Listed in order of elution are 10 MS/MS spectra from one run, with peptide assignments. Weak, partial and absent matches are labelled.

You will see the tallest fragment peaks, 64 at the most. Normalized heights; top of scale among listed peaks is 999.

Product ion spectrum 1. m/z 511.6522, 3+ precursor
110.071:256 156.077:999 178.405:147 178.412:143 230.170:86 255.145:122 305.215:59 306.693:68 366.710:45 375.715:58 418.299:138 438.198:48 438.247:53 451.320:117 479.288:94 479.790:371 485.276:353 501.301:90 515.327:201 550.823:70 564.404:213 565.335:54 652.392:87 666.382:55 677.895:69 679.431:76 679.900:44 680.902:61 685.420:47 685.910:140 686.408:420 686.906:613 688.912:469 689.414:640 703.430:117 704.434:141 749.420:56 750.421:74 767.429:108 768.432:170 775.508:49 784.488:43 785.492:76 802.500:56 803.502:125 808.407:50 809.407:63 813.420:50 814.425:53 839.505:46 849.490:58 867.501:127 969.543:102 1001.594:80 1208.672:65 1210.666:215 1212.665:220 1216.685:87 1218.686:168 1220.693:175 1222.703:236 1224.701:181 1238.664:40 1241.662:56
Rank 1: [+304.2071]-ARPPQDLK[+304.2071]
Confidence: low
Peak labels: 451.320 y1, 564.404 y2, 679.431 y3, 1001.594 y6, 501.301 y6^2, 969.543 b6, 485.276 b6^2, 515.327 b2-NH3, 306.693 b3-NH3^2, 305.215 whole tag

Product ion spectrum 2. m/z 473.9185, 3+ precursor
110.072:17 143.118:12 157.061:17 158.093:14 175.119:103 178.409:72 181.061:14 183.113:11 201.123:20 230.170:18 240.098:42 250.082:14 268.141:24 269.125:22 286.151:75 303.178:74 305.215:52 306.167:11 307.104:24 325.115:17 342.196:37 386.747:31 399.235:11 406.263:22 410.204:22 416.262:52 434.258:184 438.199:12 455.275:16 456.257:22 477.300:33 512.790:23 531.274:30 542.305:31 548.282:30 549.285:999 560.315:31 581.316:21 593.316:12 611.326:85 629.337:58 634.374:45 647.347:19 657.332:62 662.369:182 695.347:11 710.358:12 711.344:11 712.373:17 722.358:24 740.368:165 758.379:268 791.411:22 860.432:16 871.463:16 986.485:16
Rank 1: [+304.2071]-EDLES[-18.0106]SGLQR
Confidence: medium
Alternative assignments: [+304.2071]-EDLESS[-18.0106]GLQR [very low]
The site of the modification is ambiguous.
Peak labels (top candidate): 175.119 y1, 303.178 y2, 416.262 y3, 560.315 y5, 629.337 y6, 758.379 y7, 871.463 y8, 986.485 y9, 434.258 b1, 549.285 b2, 662.369 b3, 791.411 b4, 860.432 b5, 158.093 y1-NH3, 286.151 y2-NH3, 399.235 y3-NH3, 455.275 y4-H2O, 456.257 y4-NH3, 542.305 y5-H2O, 611.326 y6-H2O, 306.167 y6-H2O^2, 740.368 y7-H2O, 531.274 b2-H2O, 406.263 a1, 634.374 a3, 157.061 internal S[-18.0106]S, 305.215 whole tag

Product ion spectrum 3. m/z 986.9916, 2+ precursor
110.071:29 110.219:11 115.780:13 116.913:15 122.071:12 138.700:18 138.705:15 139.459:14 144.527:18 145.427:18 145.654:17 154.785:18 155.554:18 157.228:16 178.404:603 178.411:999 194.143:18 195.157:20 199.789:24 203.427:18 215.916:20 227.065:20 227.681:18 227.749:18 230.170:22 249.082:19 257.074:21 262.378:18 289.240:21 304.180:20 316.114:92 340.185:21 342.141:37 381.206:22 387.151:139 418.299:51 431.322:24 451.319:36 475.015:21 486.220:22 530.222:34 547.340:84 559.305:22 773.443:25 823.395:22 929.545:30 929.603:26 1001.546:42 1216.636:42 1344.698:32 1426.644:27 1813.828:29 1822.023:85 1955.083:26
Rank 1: [+304.2071]-IEPELDGSAQVTSHDA
Confidence: fairly high
Peak labels: 342.141 y3, 530.222 y5, 1426.644 y14, 418.299 b1, 547.340 b2, 773.443 b4, 1001.546 b6, 1216.636 b9, 1344.698 b10, 110.071 imm. H

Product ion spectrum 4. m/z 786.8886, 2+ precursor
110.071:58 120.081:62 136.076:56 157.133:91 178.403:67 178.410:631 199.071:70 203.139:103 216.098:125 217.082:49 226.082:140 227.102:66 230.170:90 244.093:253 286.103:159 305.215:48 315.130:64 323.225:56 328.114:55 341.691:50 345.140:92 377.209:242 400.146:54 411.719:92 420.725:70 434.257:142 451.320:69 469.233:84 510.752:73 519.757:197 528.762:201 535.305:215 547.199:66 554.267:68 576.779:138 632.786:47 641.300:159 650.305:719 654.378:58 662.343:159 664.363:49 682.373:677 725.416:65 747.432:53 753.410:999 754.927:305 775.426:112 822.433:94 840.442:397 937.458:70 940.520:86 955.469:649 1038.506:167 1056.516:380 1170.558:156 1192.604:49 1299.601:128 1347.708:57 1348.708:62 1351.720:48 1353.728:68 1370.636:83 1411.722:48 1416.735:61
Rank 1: [+304.2071]-ETFASDTNEALA
Confidence: high
Peak labels: 203.139 y2, 434.257 b1, 535.305 b2, 682.373 b3, 753.410 b4, 840.442 b5, 955.469 b6, 1056.516 b7, 1170.558 b8, 1299.601 b9, 1370.636 b10, 664.363 b3-H2O, 822.433 b5-H2O, 937.458 b6-H2O, 1038.506 b7-H2O, 654.378 a3, 725.416 a4, 199.071 internal DT-H2O, 216.098 internal TN, 217.082 internal DT, 226.082 internal NE-H2O, 244.093 internal NE, 315.130 internal NEA, 345.140 internal TNE, 120.081 imm. F, 305.215 whole tag

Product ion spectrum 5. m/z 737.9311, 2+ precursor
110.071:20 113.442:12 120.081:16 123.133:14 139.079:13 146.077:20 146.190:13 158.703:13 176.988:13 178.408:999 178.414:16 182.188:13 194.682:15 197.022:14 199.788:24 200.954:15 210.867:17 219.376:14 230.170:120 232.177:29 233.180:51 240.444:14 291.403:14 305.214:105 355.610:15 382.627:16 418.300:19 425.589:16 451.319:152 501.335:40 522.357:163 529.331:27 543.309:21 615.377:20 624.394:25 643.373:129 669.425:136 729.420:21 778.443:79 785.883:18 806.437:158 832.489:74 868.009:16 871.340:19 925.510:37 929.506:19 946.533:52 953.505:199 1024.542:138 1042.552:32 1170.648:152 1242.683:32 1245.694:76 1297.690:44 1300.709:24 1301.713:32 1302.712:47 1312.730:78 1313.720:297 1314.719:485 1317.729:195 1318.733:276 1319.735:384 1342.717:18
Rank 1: [+304.2071]-E[-18.0106]LNYFAK[+304.2071]
Confidence: fairly high
Peak labels: 451.319 y1, 522.357 y2, 669.425 y3, 832.489 y4, 946.533 y5, 529.331 b2, 643.373 b3, 806.437 b4, 953.505 b5, 1024.542 b6, 929.506 y5-NH3, 501.335 a2, 615.377 a3, 778.443 a4, 925.510 a5, 729.420 precursor-NH3^2, 120.081 imm. F, 305.214 whole tag

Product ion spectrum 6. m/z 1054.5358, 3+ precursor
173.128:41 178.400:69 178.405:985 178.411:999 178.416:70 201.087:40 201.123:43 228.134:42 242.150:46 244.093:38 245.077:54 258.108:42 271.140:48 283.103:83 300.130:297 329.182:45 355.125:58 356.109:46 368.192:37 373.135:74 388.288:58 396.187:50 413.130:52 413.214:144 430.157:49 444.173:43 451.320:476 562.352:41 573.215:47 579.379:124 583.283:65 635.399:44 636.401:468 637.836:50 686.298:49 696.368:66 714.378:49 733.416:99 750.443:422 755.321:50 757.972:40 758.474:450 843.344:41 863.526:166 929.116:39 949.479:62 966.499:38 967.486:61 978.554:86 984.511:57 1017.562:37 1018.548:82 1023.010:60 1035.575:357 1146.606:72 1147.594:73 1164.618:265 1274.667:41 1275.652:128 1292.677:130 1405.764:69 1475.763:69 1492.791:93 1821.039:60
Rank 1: NGQLSTINGVAEQDELSLQEGDLNGQK[+304.2071]
Confidence: high
Peak labels: 451.320 y1, 579.379 y2, 636.401 y3, 750.443 y4, 863.526 y5, 978.554 y6, 1035.575 y7, 1164.618 y8, 1292.677 y9, 1405.764 y10, 1492.791 y11, 300.130 b3, 413.214 b4, 714.378 b7, 984.511 b10, 562.352 y2-NH3, 733.416 y4-NH3, 1017.562 y7-H2O, 1018.548 y7-NH3, 1146.606 y8-H2O, 1147.594 y8-NH3, 1274.667 y9-H2O, 1275.652 y9-NH3, 637.836 y9-H2O^2, 1475.763 y11-NH3, 283.103 b3-NH3, 396.187 b4-NH3, 583.283 b6-H2O, 696.368 b7-H2O, 966.499 b10-H2O, 967.486 b10-NH3, 173.128 internal LS-CO, 201.087 internal AE, 201.123 internal LS, 228.134 internal IN, 242.150 internal QL, 244.093 internal QD, 245.077 internal DE, 258.108 internal EQ, 271.140 internal NGV, 329.182 internal QLS, 355.125 internal EQD-H2O, 373.135 internal EQD, 430.157 internal QEGD, 444.173 internal AEQD

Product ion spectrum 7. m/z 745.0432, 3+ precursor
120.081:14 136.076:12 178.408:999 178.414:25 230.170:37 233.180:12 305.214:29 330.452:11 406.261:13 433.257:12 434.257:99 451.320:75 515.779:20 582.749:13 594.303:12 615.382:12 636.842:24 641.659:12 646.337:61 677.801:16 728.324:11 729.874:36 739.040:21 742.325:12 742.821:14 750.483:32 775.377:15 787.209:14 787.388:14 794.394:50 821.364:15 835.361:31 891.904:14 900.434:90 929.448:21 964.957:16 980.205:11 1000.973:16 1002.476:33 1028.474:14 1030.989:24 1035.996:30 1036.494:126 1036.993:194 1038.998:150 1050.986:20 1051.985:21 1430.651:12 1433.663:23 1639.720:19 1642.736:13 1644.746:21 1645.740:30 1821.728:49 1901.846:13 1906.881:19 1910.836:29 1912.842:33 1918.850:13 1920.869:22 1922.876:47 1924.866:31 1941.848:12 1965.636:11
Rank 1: [+304.2071]-EPDEGELEEEWLK[+304.2071] with a sodium ion in place of a proton (+21.982 Da) (unlocalised)
Confidence: fairly high
Peak labels: 451.320 y1, 750.483 y3, 515.779 y5^2, 636.842 y7^2, 729.874 y9^2, 794.394 y10^2, 900.434 y12^2, 434.257 b1, 646.337 b3, 775.377 b4, 406.261 a1, 739.040 precursor-H2O^3, 305.214 whole tag

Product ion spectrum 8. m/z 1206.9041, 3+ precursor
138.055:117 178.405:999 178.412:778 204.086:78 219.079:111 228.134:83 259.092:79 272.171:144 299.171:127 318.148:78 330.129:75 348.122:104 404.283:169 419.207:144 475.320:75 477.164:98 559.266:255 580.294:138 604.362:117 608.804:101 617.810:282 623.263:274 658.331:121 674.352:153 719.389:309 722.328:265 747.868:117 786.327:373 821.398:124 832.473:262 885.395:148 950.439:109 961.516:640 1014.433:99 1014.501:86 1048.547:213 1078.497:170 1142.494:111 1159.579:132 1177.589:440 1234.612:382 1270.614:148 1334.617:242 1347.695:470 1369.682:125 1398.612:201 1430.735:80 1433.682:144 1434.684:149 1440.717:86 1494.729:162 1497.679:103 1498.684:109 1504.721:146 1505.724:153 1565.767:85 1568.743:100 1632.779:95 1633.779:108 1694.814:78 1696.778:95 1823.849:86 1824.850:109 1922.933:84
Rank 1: [+304.2071]-VAEDLESEGLM[+15.9949]AEEVQAVQQQEVYGMM[+31.9898]PR
Confidence: low
Alternative assignments: [+304.2071]-VAEDLESEGLM[+15.9949]AEEVQAVQQQEVYGM[+31.9898]MPR [very low]
The site of the modification is ambiguous.
Peak labels (top candidate): 272.171 y2, 623.263 y5, 786.327 y6, 885.395 y7, 1014.433 y8, 1142.494 y9, 1398.612 y11, 1497.679 y12, 1696.778 y14, 404.283 b1, 475.320 b2, 604.362 b3, 719.389 b4, 832.473 b5, 961.516 b6, 1048.547 b7, 1177.589 b8, 1234.612 b9, 1347.695 b10, 1494.729 b11, 1565.767 b12, 1694.814 b13, 1823.849 b14, 1922.933 b15, 1159.579 b8-H2O, 1430.735 b11-CH4SO, 219.079 internal M[+15.9949]A, 228.134 internal VQ, 259.092 internal EE, 299.171 internal VQA, 318.148 internal GLM[+15.9949], 330.129 internal AEE, 348.122 internal M[+15.9949]AE, 477.164 internal M[+15.9949]AEE, 1498.684 y12 M+1, 1824.850 b14 M+1

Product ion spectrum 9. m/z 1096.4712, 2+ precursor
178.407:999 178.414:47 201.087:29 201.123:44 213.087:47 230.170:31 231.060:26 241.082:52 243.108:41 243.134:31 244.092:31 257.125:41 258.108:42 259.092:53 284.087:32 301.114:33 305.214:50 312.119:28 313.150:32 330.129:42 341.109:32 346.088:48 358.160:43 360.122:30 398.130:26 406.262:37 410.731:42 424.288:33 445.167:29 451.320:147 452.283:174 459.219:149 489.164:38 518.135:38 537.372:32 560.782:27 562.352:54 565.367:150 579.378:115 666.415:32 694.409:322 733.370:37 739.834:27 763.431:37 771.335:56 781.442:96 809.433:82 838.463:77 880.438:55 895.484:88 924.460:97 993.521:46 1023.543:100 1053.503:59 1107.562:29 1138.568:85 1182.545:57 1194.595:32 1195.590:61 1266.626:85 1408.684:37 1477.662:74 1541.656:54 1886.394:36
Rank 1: [+304.2071]-TPDDFLNSVDEM[+15.9949]DTGDT
Confidence: medium
Peak labels: 406.262 b1, 733.370 b4, 880.438 b5, 993.521 b6, 1107.562 b7, 1194.595 b8, 1408.684 b10, 305.214 whole tag

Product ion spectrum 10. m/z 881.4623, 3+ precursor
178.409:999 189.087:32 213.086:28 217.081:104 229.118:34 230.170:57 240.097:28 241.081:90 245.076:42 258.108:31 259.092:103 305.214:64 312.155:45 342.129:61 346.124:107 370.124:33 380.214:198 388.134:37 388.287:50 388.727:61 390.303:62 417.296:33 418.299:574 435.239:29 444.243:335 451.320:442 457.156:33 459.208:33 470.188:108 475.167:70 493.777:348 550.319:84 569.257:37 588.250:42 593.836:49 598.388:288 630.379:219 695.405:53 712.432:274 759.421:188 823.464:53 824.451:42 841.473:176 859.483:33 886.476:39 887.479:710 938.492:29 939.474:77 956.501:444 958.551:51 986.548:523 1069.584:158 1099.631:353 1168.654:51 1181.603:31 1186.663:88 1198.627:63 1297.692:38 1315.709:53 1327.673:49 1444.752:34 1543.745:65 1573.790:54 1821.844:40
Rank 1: [+304.2071]-LPDEQVLSEEEIDENFK[+304.2071]
Confidence: high
Peak labels: 451.320 y1, 598.388 y2, 712.432 y3, 841.473 y4, 956.501 y5, 1069.584 y6, 1198.627 y7, 1327.673 y8, 1543.745 y10, 418.299 b1, 630.379 b3, 759.421 b4, 887.479 b5, 986.548 b6, 1099.631 b7, 1186.663 b8, 1315.709 b9, 1444.752 b10, 1573.790 b11, 695.405 y3-NH3, 823.464 y4-H2O, 824.451 y4-NH3, 938.492 y5-H2O, 939.474 y5-NH3, 1181.603 y7-NH3, 1168.654 b8-H2O, 1297.692 b9-H2O, 390.303 a1, 859.483 a5, 958.551 a6, 189.087 internal SE-CO, 213.086 internal PD, 217.081 internal SE, 229.118 internal ID, 240.097 internal EQ-H2O, 241.081 internal EE-H2O, 245.076 internal DE, 258.108 internal EQ, 259.092 internal EE, 342.129 internal PDE, 346.124 internal SEE, 370.124 internal EEE-H2O, 388.134 internal EEE, 459.208 internal LSEE, 470.188 internal PDEQ, 475.167 internal SEEE, 569.257 internal PDEQV, 305.214 whole tag

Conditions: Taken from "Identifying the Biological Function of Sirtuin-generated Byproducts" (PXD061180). organism=Homo sapiens. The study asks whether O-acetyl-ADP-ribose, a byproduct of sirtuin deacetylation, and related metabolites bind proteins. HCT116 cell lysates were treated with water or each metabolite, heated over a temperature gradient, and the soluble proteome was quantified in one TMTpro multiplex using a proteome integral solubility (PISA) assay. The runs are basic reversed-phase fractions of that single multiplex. Recorded for this sample: strain: HCT116; material: cell lysate; extract: soluble fraction after 48-58 °C heat gradient; multiplexed treatments: water control, O-acetyl-ADP-ribose, ADP-ribose, nicotinamide, NAD, AMP (1 mM each). The peptides come from proteins digested with trypsin. Fragmentation was carried out by HCD, with Orbitrap Fusion Lumos as the instrument.